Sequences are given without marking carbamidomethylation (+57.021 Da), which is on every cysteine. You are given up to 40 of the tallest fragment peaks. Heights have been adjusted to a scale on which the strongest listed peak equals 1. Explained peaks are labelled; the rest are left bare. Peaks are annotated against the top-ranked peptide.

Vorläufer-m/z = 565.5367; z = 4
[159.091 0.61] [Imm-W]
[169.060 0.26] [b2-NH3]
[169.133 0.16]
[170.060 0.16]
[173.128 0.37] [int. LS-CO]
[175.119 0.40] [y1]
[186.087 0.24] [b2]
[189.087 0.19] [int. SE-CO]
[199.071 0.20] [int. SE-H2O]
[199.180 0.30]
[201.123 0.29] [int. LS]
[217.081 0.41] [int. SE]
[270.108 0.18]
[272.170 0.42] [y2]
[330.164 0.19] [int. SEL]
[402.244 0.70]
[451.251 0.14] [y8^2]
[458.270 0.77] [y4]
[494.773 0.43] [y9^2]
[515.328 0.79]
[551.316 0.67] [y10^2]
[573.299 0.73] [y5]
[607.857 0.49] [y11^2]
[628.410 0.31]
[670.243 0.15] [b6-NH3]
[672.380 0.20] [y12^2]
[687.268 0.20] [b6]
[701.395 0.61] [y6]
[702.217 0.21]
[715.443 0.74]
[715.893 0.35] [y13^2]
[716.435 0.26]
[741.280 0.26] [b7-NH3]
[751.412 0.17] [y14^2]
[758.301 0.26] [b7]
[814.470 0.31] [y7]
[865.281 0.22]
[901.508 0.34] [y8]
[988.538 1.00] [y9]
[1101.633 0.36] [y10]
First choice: ANWEEGAASELLSSLKDSVPR - 0.99
Calculated mass: 2258.1179 Da
Precursor error: -0.1 ppm
Stretches of unproven order: A1-N2, W3-G6, S18-V19

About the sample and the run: The proteins underwent trypsin digestion.